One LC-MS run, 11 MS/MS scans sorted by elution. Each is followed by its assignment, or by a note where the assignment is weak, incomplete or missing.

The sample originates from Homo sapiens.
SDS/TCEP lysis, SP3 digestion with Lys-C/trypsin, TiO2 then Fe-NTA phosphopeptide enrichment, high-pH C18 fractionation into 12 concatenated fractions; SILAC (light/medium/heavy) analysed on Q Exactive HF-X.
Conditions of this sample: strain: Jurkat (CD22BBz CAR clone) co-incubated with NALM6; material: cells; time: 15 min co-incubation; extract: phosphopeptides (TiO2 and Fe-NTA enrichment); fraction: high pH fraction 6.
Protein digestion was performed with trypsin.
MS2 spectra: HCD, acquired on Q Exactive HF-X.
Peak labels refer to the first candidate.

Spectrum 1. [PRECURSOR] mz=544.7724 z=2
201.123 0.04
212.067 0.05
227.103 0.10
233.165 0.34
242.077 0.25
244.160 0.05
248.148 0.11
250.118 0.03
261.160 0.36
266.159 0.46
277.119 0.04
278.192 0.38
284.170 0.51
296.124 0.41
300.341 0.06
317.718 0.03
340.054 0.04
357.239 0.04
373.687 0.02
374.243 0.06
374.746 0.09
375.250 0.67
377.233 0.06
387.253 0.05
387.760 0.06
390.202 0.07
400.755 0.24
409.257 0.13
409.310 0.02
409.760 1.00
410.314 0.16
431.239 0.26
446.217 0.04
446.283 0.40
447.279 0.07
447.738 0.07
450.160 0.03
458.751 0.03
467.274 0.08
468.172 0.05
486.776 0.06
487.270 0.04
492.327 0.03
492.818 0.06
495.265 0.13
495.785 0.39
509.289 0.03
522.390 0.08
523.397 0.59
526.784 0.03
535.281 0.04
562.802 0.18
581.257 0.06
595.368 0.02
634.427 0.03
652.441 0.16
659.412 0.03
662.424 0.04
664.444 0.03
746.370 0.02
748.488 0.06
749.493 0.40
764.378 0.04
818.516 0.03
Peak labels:
227.103,internal PE
242.077,b3-H3PO4
278.192,y2
317.718,y5-H2O++
340.054,b3
375.250,y6++
409.760,y7-H3PO4++
410.314,y3
458.751,y7++
467.274,y8-H3PO4++
468.172,b5-H3PO4
495.785,prec-H3PO4++
523.397,y4
581.257,b6-H3PO4
634.427,y5-H2O
652.441,y5
749.493,y6
818.516,y7-H3PO4
Peptide: GDS(+79.97)PELK(+4.03)PR(+6.02)
Match confidence: 99%
Modified residues: phosphorylation on S3, a SILAC label on K7 and a heavy SILAC label on R9
Formula: C36[13C]6H68[2H]4N13O18P
Calculated monoisotopic mass: 1087.5308 Da

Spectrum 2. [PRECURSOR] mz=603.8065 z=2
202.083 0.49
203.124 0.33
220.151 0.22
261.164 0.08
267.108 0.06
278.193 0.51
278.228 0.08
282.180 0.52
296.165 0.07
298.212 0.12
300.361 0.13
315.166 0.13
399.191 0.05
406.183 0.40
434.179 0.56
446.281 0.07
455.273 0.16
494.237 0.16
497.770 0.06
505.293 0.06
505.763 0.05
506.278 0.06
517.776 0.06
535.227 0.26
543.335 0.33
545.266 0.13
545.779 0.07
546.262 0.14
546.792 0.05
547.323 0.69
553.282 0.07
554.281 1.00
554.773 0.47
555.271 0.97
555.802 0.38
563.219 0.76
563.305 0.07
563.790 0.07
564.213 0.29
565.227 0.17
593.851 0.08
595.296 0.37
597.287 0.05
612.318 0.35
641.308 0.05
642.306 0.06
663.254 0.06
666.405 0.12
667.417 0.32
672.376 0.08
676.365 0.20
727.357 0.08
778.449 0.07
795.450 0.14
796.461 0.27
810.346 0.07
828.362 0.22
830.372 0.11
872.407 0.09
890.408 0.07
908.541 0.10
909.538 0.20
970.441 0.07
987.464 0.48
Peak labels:
203.124,b2-NH3
220.151,b2
261.164,y2-NH3
278.193,y2
494.237,y8++
595.296,b5
612.318,y5
727.357,y6
872.407,b7
890.408,y7
970.441,y8-NH3
987.464,y8
Peptide: GR(+6.02)PYDYNGPR(+6.02)
Match confidence: 99%
Modified residues: a heavy SILAC label on R2 and a heavy SILAC label on R10
Formula: C40[13C]12H75N17O16
Calculated monoisotopic mass: 1205.5980 Da

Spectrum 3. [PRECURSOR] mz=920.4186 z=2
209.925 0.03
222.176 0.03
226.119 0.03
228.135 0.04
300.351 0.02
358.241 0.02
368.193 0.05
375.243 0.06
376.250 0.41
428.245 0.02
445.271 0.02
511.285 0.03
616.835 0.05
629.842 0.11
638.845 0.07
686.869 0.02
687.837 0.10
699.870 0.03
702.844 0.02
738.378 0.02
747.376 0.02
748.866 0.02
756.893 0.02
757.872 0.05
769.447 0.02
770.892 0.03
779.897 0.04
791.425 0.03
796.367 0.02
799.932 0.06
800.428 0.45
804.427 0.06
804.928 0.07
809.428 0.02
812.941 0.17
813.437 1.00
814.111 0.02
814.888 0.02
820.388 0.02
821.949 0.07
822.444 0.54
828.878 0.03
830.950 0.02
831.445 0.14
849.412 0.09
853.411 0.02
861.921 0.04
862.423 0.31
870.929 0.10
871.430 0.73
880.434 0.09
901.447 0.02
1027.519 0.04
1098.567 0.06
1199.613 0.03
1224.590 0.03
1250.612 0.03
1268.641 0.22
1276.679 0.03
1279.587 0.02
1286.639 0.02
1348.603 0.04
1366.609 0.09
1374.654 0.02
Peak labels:
222.176,y2
226.119,internal PGA
228.135,b2
358.241,y4-H2O
368.193,b4-H3PO4
376.250,y4
445.271,y5-H3PO4
638.845,y13-H3PO4++
687.837,y13++
757.872,y15-H3PO4++
769.447,b8-H3PO4
796.367,b16-H3PO4++
814.888,y16-H3PO4++
849.412,b8-H2O
871.430,prec-H3PO4++
1027.519,b10-H3PO4
1098.567,b11-H3PO4
1199.613,b12-H3PO4
1276.679,y13-H3PO4
1279.587,b12-H2O
1366.609,b13-H3PO4
Peptide: LNAS(+79.97)PAAR(+6.02)EEATS(+79.97)PGAK(+4.03)
Match confidence: 98%
Modified residues: phosphorylation on S4, a heavy SILAC label on R8, phosphorylation on S13 and a SILAC label on K17
Formula: C63[13C]6H114[2H]4N22O32P2
Calculated monoisotopic mass: 1838.8210 Da

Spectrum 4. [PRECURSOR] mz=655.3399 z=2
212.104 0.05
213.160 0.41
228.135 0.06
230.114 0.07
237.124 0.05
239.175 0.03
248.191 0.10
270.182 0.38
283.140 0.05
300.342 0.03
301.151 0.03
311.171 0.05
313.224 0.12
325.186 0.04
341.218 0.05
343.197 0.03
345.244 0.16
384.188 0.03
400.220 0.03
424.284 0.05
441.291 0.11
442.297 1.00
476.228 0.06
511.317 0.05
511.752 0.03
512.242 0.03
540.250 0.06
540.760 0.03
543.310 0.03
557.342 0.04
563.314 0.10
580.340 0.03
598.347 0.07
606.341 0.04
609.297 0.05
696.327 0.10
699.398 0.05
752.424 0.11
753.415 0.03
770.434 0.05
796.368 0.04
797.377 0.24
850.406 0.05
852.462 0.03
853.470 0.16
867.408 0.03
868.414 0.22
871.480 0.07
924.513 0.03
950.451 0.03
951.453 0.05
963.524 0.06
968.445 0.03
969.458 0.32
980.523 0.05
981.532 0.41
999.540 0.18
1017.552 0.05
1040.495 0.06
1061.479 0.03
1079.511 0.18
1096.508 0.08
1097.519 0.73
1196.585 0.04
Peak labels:
212.104,internal GAT-H2O
213.160,b2
228.135,internal VGA
230.114,internal GAT
248.191,y2
270.182,b3
301.151,internal GATA
313.224,a4
341.218,b4
345.244,y3
424.284,y4-H2O
442.297,y4
476.228,y9-H2O++
511.317,y5-H3PO4
511.752,y10-H2O++
512.242,y10-NH3++
598.347,y6-H3PO4
609.297,y5
696.327,y6
699.398,y7-H3PO4
770.434,y8-H3PO4
797.377,y7
850.406,y8-H2O
868.414,y8
871.480,y9-H3PO4
951.453,y9-H2O
969.458,y9
999.540,y11-H3PO4
1040.495,y10
1079.511,y11-H2O
1097.519,y11
1196.585,y12
Peptide: LVGATATSS(+79.97)PPPK(+4.03)
Match confidence: 98%
Modified residues: phosphorylation on S9 and a SILAC label on K13
Formula: C54H89[2H]4N14O21P
Calculated monoisotopic mass: 1308.6628 Da

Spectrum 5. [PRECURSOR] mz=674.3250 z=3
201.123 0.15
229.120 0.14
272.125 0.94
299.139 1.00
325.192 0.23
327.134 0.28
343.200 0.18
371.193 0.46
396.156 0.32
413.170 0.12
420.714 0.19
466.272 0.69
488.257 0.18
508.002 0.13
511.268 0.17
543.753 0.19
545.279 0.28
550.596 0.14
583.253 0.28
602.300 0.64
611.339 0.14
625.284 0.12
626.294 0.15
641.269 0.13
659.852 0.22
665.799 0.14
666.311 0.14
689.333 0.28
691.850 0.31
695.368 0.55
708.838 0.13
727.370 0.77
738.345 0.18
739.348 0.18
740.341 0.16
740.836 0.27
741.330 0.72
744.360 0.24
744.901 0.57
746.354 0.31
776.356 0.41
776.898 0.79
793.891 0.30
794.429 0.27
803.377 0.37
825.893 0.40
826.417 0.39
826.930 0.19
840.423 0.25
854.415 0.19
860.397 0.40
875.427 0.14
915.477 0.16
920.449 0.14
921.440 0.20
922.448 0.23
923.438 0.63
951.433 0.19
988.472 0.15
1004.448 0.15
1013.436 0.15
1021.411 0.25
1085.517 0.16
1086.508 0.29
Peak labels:
272.125,b3
343.200,a4
371.193,b4
466.272,y4
691.850,y13-H3PO4++
708.838,y13-CH4SO++
727.370,y14-H3PO4++
740.836,y13++
744.360,y14-CH4SO++
776.356,y14++
776.898,y15-H3PO4++
793.891,y15-CH4SO++
825.893,y15++
875.427,y16++
1013.436,y9
Peptide: AAEVVASAM(+15.99)R(+6.02)PGPES(+79.97)PSTR(+6.02)
Match confidence: 90%
Modified residues: oxidation on M9, a heavy SILAC label on R10, phosphorylation on S15 and a heavy SILAC label on R19
Formula: C67[13C]12H134N25O32PS
Calculated monoisotopic mass: 2019.9488 Da

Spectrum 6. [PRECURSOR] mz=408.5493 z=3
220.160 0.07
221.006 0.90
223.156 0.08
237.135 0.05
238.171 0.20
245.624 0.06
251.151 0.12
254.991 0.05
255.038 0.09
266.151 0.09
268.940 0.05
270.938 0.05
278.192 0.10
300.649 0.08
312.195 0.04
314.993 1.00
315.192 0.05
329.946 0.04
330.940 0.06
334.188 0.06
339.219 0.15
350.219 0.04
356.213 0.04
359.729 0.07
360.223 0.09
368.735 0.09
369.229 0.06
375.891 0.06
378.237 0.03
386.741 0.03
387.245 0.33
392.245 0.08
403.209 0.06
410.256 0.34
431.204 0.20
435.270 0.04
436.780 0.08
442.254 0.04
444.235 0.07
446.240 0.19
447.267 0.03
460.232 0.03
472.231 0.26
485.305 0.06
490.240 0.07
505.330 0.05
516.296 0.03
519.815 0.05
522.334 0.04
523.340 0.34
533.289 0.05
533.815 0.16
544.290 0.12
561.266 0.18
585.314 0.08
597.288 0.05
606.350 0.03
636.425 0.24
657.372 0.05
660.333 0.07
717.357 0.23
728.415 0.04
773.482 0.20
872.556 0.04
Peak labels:
220.160,y2-H2O
238.171,y2
245.624,b5-H3PO4++
255.038,b2
334.188,internal PVH
339.219,y3
350.219,internal VHI
375.891,prec-H3PO4+++
378.237,y7-H2O++
387.245,y7++
392.245,y4-H2O
410.256,y4
435.270,internal HIIA
436.780,y8++
485.305,y9++
490.240,b5-H3PO4
505.330,y5-H2O
519.815,y10-H3PO4++
523.340,y5
636.425,y6
773.482,y7
872.556,y8
Peptide: SS(+79.97)PVHIIATSK(+4.03)
Match confidence: 90%
Other candidates: S(+79.97)SPVHIIATSK(+4.03), 5%
The peaks do not settle the modification site.
Modified residues: phosphorylation on S2 and a SILAC label on K11
Formula: C50H83[2H]4N14O19P
Calculated monoisotopic mass: 1222.6261 Da

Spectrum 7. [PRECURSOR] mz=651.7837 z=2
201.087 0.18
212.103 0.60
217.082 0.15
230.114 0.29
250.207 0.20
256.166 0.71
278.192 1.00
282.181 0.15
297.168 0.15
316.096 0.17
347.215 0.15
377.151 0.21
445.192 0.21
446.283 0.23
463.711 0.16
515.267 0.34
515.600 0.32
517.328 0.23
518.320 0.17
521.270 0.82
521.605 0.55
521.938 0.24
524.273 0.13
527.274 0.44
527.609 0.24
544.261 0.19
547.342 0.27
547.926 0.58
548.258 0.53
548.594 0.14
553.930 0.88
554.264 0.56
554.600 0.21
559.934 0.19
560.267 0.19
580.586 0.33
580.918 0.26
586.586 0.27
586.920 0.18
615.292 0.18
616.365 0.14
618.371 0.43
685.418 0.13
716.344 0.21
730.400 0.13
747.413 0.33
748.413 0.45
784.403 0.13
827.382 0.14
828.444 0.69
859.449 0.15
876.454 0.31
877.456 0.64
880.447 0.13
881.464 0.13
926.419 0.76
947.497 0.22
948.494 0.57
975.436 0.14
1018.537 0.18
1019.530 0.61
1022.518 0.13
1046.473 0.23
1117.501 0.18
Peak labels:
212.103,b3-H2O
230.114,b3
250.207,y2
377.151,b4
463.711,y8++
547.342,y5
616.365,y6-H3PO4
828.444,y8-H3PO4
926.419,y8
Peptide: ASAM(+15.99)PDS(+79.97)PAEVK(+4.03)
Match confidence: 75%

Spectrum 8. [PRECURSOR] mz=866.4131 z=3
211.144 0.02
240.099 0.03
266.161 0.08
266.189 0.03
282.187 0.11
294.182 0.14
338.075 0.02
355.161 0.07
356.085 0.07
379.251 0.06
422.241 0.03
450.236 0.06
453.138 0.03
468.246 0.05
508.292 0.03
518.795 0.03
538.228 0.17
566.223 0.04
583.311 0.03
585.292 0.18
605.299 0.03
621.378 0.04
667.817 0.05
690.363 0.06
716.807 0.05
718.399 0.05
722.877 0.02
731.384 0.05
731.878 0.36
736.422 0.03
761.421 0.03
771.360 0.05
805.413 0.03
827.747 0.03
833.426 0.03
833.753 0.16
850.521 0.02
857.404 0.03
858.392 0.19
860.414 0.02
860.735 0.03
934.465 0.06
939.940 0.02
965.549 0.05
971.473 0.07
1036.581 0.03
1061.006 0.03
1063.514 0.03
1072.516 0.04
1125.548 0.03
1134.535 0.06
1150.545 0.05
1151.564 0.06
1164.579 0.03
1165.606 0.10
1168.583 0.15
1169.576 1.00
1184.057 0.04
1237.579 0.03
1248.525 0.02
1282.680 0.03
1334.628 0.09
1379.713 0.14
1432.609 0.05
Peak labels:
266.161,y2
379.251,y3
508.292,y4
518.795,b9++
583.311,b10++
621.378,y5
667.817,y12-H3PO4++
716.807,y12++
718.399,b6
833.753,prec-H3PO4+++
850.521,b7
860.414,prec-H2O+++
860.735,prec-NH3+++
934.465,y8-H3PO4
939.940,b17-H3PO4++
1036.581,b9
1061.006,b19-H3PO4++
1063.514,y9-H3PO4
1134.535,y20-H3PO4++
1150.545,y10-H3PO4
1184.057,y21-H3PO4++
1237.579,y11-H3PO4
1248.525,y10
1334.628,y12-H3PO4
1432.609,y12
Peptide: K(+4.03)VEEDLK(+4.03)ADEPSSEES(+79.97)DLEIDK(+4.03)
Match confidence: 95%
Modified residues: a SILAC label on K1, a SILAC label on K7, phosphorylation on S16 and a SILAC label on K22
Formula: C104H158[2H]12N25O49P
Calculated monoisotopic mass: 2596.2070 Da

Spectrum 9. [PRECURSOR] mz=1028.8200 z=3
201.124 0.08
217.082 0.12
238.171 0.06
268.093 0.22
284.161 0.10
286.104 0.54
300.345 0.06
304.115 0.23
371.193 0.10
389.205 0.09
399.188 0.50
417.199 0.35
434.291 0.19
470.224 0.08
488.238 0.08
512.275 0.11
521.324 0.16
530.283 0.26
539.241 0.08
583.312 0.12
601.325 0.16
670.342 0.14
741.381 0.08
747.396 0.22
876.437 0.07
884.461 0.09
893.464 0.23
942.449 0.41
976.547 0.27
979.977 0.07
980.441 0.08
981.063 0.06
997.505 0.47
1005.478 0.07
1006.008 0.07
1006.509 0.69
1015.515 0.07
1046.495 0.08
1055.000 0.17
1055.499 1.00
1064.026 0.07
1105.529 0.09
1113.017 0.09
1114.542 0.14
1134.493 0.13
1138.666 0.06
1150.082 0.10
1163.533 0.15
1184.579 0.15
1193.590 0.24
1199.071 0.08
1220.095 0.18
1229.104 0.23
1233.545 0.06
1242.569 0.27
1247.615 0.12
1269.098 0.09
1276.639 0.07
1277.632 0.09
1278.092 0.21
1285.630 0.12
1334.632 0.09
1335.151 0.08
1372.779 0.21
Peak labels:
201.124,internal SL
217.082,b2
238.171,y2
284.161,internal VSP
286.104,b3-H2O
304.115,b3
371.193,internal SPVS
389.205,a4
399.188,b4-H2O
417.199,b4
434.291,y4
512.275,b5-H2O
521.324,y5
530.283,b5
583.312,b6-H2O
601.325,b6
670.342,b7-H2O
741.381,b8-H2O
893.464,y16-H3PO4++
942.449,y16++
976.547,y9
1006.509,y18-H3PO4++
1046.495,y18-H2O++
1055.499,y18++
1064.026,y19-H3PO4++
1113.017,y19++
1114.542,y20-H3PO4++
1138.666,y10
1163.533,y20++
1193.590,y22-H3PO4++
1229.104,y23-H3PO4++
1242.569,y22++
1278.092,y23++
1285.630,y24-H3PO4++
1334.632,y24++
1372.779,y12
Peptide: DTSLLASATDPEPC(+57.02)SS(+79.97)PHR(+6.02)PQMVSPVSK(+4.03)
Match confidence: 85%
Other candidates: DTSLLASATDPEPC(+57.02)S(+79.97)SPHR(+6.02)PQMVSPVSK(+4.03), 15%
The peaks do not settle the modification site.
Modified residues: carbamidomethylation on C14, phosphorylation on S16, a heavy SILAC label on R19 and a SILAC label on K28
Formula: C119[13C]6H201[2H]4N36O48PS2
Calculated monoisotopic mass: 3083.4338 Da

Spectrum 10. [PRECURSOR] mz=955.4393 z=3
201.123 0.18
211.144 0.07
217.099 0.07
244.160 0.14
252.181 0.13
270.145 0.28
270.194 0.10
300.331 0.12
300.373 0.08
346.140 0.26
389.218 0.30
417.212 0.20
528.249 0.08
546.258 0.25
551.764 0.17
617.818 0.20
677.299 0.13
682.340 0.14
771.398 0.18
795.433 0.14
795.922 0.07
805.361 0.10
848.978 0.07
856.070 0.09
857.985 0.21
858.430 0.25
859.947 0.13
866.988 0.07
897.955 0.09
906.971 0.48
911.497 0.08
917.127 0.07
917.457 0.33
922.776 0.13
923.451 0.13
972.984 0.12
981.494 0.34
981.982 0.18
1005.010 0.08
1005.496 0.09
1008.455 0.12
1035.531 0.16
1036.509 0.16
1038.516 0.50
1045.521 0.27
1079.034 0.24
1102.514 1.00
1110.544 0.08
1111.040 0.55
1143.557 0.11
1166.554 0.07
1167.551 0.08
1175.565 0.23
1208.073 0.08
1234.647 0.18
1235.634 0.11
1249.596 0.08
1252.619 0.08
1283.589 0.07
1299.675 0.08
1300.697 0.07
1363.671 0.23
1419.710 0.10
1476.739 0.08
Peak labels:
201.123,b2
270.145,b3-H3PO4
417.212,b4-H3PO4
546.258,b5-H3PO4
551.764,y9++
617.818,y10++
677.299,b6-H3PO4
682.340,y11++
771.398,y6
795.433,y13++
805.361,b7-H3PO4
858.430,y7
859.947,y14++
917.457,y15++
922.776,prec-H3PO4+++
972.984,y16-NH3++
981.494,y16++
1036.509,y17-H2O++
1038.516,y9-CH4SO
1045.521,y17++
1079.034,y18-CH4SO++
1102.514,y9
1111.040,y18++
1143.557,y19-CH4SO++
1166.554,y19-H2O++
1175.565,y19++
1234.647,y10
1283.589,y21-H3PO4++
1299.675,y11-CH4SO
1363.671,y11
1476.739,y12
Peptide: SLS(+79.97)FEMQQDELIEK(+4.03)PM(+15.99)SPMQYAR(+6.02)
Match confidence: 95%
Modified residues: phosphorylation on S3, a SILAC label on K14, oxidation on M16 and a heavy SILAC label on R23
Formula: C113[13C]6H185[2H]4N30O43PS3
Calculated monoisotopic mass: 2863.2877 Da

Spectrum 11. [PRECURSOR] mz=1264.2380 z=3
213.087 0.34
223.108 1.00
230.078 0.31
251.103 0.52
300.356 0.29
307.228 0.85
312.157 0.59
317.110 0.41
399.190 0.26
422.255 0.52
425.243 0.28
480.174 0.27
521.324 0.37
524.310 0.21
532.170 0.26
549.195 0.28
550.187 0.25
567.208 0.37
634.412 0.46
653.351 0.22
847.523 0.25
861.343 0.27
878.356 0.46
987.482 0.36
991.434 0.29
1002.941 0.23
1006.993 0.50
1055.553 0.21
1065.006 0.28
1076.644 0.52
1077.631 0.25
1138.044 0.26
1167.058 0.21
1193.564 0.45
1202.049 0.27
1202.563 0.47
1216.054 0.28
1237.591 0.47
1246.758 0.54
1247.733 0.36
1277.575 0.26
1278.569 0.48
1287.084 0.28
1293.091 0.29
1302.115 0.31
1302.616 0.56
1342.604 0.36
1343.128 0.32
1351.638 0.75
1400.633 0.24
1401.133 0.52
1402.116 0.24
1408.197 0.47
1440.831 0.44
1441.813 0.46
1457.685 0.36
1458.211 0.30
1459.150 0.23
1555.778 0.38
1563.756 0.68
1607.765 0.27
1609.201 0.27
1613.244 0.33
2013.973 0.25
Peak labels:
213.087,internal PD
223.108,a2
230.078,internal ND
251.103,b2
307.228,y3
312.157,internal PDV
317.110,internal NDS
399.190,internal SPDV
422.255,y4
425.243,internal PDVI
480.174,b4
521.324,y5
524.310,internal PDVIV
549.195,b5-H2O
550.187,b5-NH3
567.208,b5
634.412,y6
653.351,internal PDVIVE
847.523,y8
861.343,b8-NH3
878.356,b8
991.434,b9
1006.993,y20-H3PO4++
1076.644,y10
1138.044,y22-H3PO4++
1237.591,y24-H3PO4++
1277.575,y24-H2O++
1302.115,y25-H3PO4++
1302.616,y25-H3PO4++ 13C
1342.604,y25-NH3++
1351.638,y26-H3PO4++
1400.633,y26++
1401.133,y26++ 13C
1408.197,y27-H3PO4++
1440.831,y14
1563.756,y30-H3PO4++
Peptide: SYNDSPDVIVEAQFDGS(+79.97)DSEDGHGITQNVLVDGVK(+4.03)
Match confidence: 55%
Other candidates: SYNDSPDVIVEAQFDGSDS(+79.97)EDGHGITQNVLVDGVK(+4.03), 45%
The peaks do not settle the modification site.